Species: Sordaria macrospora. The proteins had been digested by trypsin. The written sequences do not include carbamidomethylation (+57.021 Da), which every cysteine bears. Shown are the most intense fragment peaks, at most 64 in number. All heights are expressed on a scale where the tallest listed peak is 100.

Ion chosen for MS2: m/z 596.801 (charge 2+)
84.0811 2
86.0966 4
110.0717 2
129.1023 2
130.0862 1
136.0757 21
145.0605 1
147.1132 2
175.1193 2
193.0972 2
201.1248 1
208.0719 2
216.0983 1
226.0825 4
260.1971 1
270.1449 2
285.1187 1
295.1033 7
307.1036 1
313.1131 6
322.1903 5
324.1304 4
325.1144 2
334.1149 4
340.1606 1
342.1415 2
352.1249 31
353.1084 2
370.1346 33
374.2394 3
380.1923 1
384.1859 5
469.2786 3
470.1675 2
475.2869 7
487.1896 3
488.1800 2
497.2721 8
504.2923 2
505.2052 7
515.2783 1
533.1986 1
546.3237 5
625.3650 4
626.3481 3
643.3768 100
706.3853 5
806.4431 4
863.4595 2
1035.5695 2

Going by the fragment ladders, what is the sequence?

The precursor ion at m/z 596.801 carries charge 2+, so its neutral mass is 1191.587 Da.

y-ion series, C-terminus onward, starting at 19.018 (water plus a proton):
y1 147.1132: +128.0954 = K
y2 260.1971: +113.0839 = L/I
y3 374.2394: +114.0423 = N
y4 475.2869: +101.0475 = T
y5 546.3237: +71.0368 = A
y6 643.3768: +97.0531 = P
y7 806.4431: +163.0663 = Y
y8 863.4595: +57.0164 = G
The last y ion falls 329.14 short of MH+, which corresponds to a gap of unknown composition

These steps get as far as (329.14 Da)GYPATNLK, leaving the gaps open. Each L may be isoleucine.

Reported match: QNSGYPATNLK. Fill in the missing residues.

- QNS: calculated 329.134, observed 329.14
Calculated mass 1191.588 Da; observed 1191.587 Da.

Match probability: 99%
Fragment ions: 84.08 imm K-NH3; 86.10 imm L/I; 129.10 y1-H2O; 130.09 y1-NH3; 136.08 imm Y; 145.06 SG internal; 147.11 y1; 216.10 TN internal; 226.08 b2-NH3; 260.20 y2; 270.14 PAT internal; 313.11 b3-NH3; 322.19 y6++; 370.13 b4-NH3; 374.24 y3; 384.19 PATN internal; 475.29 y4; 497.27 PATNL internal; 533.20 b5-NH3; 546.32 y5; 625.37 y6-H2O; 626.35 y6-NH3; 643.38 y6; 806.44 y7; 863.46 y8